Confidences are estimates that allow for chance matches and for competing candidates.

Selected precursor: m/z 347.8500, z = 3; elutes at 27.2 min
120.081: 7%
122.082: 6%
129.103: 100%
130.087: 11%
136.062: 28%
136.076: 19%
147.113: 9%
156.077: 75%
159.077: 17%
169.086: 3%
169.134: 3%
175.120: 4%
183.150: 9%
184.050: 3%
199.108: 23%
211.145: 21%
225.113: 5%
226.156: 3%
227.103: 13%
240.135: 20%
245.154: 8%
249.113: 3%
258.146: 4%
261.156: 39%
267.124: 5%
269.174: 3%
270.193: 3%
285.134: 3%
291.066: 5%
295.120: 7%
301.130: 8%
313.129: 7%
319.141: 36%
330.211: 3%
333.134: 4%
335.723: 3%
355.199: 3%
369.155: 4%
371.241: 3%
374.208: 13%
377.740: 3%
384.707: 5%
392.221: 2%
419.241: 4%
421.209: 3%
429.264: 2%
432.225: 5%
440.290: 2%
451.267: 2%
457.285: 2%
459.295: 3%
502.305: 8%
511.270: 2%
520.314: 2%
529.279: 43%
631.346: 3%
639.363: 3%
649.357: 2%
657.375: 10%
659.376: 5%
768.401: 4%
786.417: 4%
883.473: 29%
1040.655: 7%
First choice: GTPEKPLYH [secure, 99%]
Theoretical neutral mass: 1040.5291 Da | Error: -0.9 ppm | Explained intensity: 40% | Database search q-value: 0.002
Peaks accounted for:
156.077,y1
529.279,y4
319.141,y2
883.473,y7
136.076,immonium Y
159.077,b2
374.208,int PLY
657.375,y5
502.305,int KPLY
301.130,y2-H2O
384.707,y6-H2O^2
432.225,y3
786.417,y6
768.401,y6-H2O
355.199,int PEK
511.270,y4-H2O

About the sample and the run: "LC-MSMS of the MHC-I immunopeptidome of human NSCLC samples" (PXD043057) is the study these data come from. Source species: Homo sapiens. Sample conditions: material: lung tumor tissue; clinical group: non-small cell lung carcinoma; extract: MHC class I immunoprecipitation (W6/32), eluted peptides. Digestion enzyme: none used. Source instrument: orbitrap.